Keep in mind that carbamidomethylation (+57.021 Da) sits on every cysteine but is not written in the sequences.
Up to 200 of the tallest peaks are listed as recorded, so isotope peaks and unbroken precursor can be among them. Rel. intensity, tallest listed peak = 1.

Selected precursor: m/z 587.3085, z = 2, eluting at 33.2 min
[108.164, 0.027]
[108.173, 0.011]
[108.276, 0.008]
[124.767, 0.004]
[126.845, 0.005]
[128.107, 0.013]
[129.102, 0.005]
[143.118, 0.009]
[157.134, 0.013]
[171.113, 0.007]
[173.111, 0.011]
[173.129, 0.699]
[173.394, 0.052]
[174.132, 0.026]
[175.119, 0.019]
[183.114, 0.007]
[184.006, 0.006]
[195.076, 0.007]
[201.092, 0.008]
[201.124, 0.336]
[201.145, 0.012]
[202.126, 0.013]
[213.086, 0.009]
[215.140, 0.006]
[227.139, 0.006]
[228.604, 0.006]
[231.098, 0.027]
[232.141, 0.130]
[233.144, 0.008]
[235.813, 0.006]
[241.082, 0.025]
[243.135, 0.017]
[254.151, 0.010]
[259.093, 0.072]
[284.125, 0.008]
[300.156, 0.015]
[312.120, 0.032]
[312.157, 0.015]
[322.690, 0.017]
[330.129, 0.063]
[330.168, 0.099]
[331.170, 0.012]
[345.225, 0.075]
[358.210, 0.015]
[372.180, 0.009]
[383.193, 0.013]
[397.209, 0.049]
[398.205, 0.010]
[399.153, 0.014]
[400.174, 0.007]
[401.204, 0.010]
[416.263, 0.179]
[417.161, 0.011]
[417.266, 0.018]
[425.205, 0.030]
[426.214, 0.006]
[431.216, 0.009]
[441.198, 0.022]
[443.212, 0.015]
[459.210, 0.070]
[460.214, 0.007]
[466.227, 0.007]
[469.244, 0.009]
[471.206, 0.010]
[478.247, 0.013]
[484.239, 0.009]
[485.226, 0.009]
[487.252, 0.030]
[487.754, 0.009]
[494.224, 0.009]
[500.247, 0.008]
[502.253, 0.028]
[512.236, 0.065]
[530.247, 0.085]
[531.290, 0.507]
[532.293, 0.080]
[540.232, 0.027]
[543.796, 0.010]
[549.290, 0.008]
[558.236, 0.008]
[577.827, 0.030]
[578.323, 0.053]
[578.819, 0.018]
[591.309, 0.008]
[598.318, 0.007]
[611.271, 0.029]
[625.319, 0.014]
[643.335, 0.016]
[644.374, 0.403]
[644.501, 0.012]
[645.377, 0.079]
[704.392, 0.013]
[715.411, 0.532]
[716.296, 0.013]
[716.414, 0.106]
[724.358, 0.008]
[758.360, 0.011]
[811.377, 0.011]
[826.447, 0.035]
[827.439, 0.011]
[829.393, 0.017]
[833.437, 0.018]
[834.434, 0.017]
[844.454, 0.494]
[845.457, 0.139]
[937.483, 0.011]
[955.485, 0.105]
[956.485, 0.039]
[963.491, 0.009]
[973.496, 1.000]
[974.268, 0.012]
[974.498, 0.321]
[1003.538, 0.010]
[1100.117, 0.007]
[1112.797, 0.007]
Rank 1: SIEEAIDAIGR, 99%
PTMs: none; Formula: C49H84N14O19; Monoisotopic mass: 1172.6037 Da; Precursor error: -1.1 ppm; Explained intensity: 89%; Bond coverage: 10 of 10; From protein: Riboflavin biosynthesis protein RibBA (ribBA, A0A0D8FSS6); Protein positions: 5-15; Protein's organism: Ferrimicrobium acidiphilum
Fragment annotation: {"143.12": "int IG-CO", "171.11": "int IG", "173.13": "a2", "174.13": "a2 iso1", "175.12": "y1", "183.11": "b2-H2O", "201.12": "b2", "202.13": "b2 iso1", "215.14": "int IE-CO", "231.10": "int EE-CO", "232.14": "y2", "233.14": "y2 iso1", "241.08": "int EE-H2O", "243.14": "int IE", "259.09": "int EE", "300.16": "int AID", "312.12": "int EEA-H2O", "312.16": "b3-H2O", "322.69": "y6^2", "330.13": "int EEA", "330.17": "b3", "331.17": "b3 iso1", "345.23": "y3", "358.21": "y7^2", "372.18": "int IEE", "416.26": "y4", "417.27": "y4 iso1", "431.22": "a4", "441.20": "b4-H2O", "443.21": "int IEEA", "459.21": "b4", "460.21": "b4 iso1", "478.25": "y9-H2O^2", "487.25": "y9^2", "487.75": "y9^2 iso1", "502.25": "a5", "512.24": "b5-H2O", "530.25": "b5", "531.29": "y5", "532.29": "y5 iso1", "543.80": "y10^2", "625.32": "b6-H2O", "643.34": "b6", "644.37": "y6", "645.38": "y6 iso1", "715.41": "y7", "716.41": "y7 iso1", "758.36": "b7", "826.45": "y8-H2O", "829.39": "b8", "844.45": "y8", "845.46": "y8 iso1", "955.49": "y9-H2O", "956.49": "y9-H2O iso1", "973.50": "y9", "974.50": "y9 iso1"}

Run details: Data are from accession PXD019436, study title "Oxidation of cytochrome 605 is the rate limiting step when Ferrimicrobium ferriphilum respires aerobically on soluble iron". This sample is of Ferrimicrobium acidiphilum DSM 19497 origin. Conditions of this sample: run type: fraction series; strain: DSM 19497; material: cells; fraction: basic reverse phase fraction 08. Proteins were digested with trypsin. Setup: Orbitrap Fusion, HCD.